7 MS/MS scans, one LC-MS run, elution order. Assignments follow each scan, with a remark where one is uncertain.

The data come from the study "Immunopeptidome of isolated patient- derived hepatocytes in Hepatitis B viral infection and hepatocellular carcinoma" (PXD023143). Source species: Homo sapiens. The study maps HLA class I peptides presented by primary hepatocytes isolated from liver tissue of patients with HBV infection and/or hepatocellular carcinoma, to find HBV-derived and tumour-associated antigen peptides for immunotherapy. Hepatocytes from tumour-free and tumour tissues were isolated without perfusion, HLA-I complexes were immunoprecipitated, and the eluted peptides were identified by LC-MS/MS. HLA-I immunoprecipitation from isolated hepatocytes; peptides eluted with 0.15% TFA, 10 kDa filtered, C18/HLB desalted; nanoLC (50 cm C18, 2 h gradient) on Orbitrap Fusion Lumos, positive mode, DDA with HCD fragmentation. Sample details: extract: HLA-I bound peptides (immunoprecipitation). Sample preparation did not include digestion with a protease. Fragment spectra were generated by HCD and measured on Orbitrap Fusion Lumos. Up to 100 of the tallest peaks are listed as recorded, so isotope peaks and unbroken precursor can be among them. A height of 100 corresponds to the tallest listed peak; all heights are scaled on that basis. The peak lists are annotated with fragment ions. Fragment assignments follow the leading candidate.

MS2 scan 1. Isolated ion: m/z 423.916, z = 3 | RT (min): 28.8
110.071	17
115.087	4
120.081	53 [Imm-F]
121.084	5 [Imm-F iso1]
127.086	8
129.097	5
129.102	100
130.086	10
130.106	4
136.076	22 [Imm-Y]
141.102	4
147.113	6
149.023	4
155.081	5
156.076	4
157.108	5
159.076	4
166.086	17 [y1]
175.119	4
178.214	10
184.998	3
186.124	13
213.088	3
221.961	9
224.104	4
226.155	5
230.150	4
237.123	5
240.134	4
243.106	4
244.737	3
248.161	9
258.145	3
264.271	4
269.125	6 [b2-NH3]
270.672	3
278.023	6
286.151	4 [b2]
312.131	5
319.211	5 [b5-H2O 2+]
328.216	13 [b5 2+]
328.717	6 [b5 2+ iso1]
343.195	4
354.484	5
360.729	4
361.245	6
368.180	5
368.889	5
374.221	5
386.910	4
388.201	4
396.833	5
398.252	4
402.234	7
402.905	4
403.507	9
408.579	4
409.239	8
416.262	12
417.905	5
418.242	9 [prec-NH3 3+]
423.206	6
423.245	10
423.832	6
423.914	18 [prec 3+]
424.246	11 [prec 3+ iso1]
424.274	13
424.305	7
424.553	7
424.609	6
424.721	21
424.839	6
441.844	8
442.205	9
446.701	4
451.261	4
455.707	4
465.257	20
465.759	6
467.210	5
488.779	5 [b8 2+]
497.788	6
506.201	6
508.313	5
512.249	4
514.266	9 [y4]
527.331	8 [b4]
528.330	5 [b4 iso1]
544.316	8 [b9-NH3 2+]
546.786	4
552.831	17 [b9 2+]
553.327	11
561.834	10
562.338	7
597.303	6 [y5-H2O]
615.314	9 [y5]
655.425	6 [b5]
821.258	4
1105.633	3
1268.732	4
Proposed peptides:
1. ERLKKTYGKF 99%

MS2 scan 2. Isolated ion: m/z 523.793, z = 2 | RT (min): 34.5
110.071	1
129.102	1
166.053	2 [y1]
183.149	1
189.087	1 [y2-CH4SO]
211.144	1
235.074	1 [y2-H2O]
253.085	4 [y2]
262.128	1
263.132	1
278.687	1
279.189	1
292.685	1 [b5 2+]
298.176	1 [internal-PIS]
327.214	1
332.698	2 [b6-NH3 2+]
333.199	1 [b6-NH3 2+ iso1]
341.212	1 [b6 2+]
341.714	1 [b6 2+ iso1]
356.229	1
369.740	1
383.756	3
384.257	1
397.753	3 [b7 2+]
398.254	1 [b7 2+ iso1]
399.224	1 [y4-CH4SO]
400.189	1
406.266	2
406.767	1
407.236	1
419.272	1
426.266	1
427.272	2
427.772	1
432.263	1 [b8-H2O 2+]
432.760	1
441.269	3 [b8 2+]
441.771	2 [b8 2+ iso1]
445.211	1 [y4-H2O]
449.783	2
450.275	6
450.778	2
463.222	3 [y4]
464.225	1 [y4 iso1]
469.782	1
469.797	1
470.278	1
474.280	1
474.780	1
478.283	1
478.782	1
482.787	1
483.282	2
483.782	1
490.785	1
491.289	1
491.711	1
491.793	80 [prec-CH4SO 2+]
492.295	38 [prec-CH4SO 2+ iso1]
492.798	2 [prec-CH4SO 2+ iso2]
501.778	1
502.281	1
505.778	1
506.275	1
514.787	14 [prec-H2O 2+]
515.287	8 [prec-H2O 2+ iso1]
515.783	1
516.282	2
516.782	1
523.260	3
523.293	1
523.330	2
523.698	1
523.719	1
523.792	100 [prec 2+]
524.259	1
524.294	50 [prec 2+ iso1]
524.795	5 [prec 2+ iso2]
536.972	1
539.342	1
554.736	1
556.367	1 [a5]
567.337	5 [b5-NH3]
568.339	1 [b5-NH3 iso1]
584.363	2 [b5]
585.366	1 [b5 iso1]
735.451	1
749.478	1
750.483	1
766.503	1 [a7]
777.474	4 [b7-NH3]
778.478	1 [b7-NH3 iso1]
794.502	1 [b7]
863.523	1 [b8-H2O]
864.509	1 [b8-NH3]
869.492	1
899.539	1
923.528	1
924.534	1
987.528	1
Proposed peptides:
1. RRTGIPISM(ox) 99%

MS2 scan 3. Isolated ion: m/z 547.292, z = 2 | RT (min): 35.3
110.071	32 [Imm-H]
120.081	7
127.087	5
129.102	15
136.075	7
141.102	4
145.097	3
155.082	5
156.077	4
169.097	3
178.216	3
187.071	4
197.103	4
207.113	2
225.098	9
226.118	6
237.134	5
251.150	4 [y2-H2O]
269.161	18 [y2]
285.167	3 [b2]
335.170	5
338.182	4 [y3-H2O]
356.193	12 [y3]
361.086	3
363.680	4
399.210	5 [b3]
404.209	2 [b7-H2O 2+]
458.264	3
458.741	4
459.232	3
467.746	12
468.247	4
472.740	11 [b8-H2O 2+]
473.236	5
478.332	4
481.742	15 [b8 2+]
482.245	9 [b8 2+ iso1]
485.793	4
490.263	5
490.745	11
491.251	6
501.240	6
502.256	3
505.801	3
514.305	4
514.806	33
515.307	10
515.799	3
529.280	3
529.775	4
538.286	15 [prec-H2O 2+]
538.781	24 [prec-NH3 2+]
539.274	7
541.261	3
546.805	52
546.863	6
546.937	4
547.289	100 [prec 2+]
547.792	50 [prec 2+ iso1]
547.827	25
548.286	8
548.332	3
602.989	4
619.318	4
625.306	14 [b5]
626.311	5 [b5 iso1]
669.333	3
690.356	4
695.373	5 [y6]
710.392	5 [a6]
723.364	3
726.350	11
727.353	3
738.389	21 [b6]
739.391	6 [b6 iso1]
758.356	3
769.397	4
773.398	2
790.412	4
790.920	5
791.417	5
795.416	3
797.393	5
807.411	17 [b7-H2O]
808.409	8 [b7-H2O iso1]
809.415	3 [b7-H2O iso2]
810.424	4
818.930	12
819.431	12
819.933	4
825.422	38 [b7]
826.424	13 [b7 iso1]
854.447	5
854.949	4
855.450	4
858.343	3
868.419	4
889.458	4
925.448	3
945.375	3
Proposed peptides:
1. QRNPEISHL 99%

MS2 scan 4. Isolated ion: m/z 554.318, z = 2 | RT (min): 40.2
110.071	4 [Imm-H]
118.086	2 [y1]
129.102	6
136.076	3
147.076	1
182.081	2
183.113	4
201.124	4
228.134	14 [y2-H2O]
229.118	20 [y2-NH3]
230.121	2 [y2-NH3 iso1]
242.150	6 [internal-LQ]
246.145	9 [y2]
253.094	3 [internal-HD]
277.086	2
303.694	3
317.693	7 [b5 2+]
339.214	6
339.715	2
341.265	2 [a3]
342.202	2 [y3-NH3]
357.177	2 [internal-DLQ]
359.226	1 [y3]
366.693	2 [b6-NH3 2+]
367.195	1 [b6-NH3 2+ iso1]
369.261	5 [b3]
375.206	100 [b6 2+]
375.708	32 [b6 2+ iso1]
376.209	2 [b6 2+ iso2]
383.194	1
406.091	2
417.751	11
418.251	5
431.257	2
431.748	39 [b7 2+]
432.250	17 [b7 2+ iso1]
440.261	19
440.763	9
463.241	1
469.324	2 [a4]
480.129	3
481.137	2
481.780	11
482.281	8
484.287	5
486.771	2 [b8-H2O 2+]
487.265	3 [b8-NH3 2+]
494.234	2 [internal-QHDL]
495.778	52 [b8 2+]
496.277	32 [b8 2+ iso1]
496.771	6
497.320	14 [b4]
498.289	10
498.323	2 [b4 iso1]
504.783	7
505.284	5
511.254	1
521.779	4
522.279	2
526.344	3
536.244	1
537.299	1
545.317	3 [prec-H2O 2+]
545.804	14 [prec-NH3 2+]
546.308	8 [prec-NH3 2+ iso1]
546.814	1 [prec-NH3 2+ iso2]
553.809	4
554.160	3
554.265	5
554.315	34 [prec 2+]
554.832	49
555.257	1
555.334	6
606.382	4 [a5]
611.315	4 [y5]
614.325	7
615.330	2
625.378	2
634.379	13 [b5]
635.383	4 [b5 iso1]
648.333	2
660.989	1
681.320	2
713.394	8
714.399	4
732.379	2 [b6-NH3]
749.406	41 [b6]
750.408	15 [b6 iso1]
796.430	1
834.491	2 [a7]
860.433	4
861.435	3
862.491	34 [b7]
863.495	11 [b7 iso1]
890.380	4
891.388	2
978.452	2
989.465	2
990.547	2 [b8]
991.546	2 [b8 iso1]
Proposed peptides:
1. RLVQHDLQV 99%

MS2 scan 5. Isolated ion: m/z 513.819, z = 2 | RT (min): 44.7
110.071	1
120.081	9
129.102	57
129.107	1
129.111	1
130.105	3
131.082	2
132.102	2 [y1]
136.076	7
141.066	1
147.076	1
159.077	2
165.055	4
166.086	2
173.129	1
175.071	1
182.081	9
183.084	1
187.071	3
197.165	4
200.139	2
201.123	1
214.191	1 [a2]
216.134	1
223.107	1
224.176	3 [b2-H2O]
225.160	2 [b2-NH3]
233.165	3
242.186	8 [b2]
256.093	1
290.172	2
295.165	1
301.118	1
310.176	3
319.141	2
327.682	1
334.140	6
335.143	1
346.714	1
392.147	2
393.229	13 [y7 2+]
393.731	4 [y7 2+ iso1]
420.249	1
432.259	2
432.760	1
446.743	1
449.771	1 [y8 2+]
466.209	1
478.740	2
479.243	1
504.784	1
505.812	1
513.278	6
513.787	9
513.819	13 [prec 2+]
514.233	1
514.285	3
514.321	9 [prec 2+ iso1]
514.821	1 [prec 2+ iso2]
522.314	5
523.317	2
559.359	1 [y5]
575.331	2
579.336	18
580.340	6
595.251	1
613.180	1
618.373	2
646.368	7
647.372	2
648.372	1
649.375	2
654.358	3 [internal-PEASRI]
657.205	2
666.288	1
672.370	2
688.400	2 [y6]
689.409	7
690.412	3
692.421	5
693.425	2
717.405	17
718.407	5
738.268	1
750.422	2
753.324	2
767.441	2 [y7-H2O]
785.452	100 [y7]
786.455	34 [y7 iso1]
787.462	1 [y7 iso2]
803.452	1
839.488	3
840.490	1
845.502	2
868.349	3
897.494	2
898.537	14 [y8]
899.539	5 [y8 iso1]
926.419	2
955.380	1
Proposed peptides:
1. KLPEASRIL 55%
2. KLPERVTAL 35%
More than one sequence is compatible with the scan.

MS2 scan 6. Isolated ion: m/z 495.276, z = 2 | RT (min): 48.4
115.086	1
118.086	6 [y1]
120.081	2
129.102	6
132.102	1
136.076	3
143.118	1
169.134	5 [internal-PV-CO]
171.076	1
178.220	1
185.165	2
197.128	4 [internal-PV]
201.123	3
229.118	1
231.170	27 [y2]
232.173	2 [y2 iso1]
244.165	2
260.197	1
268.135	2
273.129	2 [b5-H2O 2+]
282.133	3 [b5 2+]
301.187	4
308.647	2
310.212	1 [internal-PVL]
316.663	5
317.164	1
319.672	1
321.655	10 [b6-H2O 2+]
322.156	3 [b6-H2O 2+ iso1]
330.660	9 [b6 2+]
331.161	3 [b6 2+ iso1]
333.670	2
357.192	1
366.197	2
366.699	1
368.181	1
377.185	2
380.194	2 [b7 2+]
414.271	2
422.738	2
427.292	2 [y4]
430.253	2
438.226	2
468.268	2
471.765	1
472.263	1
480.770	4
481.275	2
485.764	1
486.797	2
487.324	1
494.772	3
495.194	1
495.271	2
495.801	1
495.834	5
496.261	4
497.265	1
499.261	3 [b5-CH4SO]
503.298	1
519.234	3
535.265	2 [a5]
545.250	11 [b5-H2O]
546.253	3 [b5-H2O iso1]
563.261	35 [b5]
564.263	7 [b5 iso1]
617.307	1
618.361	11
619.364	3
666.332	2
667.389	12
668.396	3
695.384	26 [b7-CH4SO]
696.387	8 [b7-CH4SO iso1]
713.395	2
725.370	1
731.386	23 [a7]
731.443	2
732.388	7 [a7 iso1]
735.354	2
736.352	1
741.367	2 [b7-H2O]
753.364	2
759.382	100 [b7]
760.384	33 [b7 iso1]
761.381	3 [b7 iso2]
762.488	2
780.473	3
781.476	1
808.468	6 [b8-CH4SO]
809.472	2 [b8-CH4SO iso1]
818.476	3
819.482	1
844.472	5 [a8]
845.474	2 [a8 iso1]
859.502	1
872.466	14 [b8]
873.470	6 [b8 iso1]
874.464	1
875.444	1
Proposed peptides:
1. RM(ox)TGTPVLV 98%

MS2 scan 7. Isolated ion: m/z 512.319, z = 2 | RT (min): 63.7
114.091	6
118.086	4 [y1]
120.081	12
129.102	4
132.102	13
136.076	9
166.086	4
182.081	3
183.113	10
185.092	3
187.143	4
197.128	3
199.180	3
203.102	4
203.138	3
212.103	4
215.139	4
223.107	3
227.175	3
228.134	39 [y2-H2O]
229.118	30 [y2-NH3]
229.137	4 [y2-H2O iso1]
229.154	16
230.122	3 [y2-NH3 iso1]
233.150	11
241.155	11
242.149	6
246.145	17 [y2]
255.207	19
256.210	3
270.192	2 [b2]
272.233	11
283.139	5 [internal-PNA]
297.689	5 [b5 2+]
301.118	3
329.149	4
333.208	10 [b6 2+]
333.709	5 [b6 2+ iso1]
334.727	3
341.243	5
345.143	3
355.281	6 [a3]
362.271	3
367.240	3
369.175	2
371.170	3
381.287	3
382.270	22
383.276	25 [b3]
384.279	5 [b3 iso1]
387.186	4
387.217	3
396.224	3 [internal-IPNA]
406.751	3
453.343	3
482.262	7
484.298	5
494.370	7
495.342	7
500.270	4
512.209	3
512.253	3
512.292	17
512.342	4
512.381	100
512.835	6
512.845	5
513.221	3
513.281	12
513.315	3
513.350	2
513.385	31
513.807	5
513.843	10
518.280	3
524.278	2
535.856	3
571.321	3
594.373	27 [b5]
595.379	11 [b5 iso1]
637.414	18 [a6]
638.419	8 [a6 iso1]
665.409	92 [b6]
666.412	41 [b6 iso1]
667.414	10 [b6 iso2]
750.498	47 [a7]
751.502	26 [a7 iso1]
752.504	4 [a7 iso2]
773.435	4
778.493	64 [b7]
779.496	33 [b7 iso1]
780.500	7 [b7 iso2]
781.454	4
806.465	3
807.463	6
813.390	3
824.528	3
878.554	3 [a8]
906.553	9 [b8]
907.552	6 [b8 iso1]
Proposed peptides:
1. RLIPNAIQV 99%